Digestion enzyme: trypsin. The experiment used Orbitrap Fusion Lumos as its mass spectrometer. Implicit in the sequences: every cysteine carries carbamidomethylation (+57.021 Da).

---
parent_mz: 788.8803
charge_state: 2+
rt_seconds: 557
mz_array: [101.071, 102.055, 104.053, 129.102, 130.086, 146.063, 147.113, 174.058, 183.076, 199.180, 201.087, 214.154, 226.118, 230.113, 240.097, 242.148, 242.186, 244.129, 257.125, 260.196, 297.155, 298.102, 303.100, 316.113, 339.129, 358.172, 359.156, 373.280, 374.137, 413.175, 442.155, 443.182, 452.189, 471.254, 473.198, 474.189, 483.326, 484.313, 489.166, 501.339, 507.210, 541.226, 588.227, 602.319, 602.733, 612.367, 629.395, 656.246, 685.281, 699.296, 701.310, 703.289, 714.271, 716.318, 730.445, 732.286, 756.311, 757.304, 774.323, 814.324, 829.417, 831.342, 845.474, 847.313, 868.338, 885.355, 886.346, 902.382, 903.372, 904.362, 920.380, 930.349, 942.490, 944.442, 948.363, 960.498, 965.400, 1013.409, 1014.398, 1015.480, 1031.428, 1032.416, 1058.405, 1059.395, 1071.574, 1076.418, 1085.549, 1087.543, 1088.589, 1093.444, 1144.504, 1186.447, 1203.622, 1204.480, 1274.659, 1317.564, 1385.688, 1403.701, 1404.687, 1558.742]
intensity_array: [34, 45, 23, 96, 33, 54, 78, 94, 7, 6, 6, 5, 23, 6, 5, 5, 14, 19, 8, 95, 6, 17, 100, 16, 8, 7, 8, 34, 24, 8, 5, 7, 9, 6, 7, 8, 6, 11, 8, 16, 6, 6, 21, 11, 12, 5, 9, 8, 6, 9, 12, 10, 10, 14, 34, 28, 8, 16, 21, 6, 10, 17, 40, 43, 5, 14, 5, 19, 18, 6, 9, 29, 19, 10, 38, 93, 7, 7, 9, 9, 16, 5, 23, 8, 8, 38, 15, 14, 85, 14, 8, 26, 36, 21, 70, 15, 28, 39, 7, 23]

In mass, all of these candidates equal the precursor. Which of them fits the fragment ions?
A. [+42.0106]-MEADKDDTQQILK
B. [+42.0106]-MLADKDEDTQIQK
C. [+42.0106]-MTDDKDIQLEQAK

Choose A, [+42.0106]-MEADKDDTQQILK. Ion types: b and y; matched: 23 for A, 5 for B and 3 for C.

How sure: very high, 99%
Interpreted peaks: immonium Q at 101.071 | immonium E at 102.055 | immonium M at 104.053 | y1-H2O at 129.102 | y1-NH3 at 130.086 | a1 at 146.063 | y1 at 147.113 | b1 at 174.058 | internal-EA-H2O at 183.076 | internal-EA at 201.087 | internal-QI-CO at 214.154 | internal-TQ at 230.113 | internal-QI at 242.148 | y2-H2O at 242.186 | internal-DK at 244.129 | internal-QQ at 257.125 | y2 at 260.196 | internal-EAD-H2O at 298.102 | b2 at 303.100 | internal-EAD at 316.113 | internal-TQQ at 358.172 | internal-DKD at 359.156 | y3 at 373.280 | b3 at 374.137 | internal-TQQI at 471.254 | internal-DTQQ at 473.198 | y4-H2O at 483.326 | y4-NH3 at 484.313 | b4 at 489.166 | y4 at 501.339 | y10^2 at 602.319 | y5-NH3 at 612.367 | y5 at 629.395 | b6-H2O at 714.271 | y6 at 730.445 | b6 at 732.286 | y7 at 845.474 | b7 at 847.313 | b8-H2O at 930.349 | y8-H2O at 942.490 | b8 at 948.363 | y8 at 960.498 | b9-H2O at 1058.405 | b9-NH3 at 1059.395 | y9-NH3 at 1071.574 | b9 at 1076.418 | y9 at 1088.589 | y10 at 1203.622 | b10 at 1204.480 | y11 at 1274.659 | b11 at 1317.564 | y12-H2O at 1385.688 | y12 at 1403.701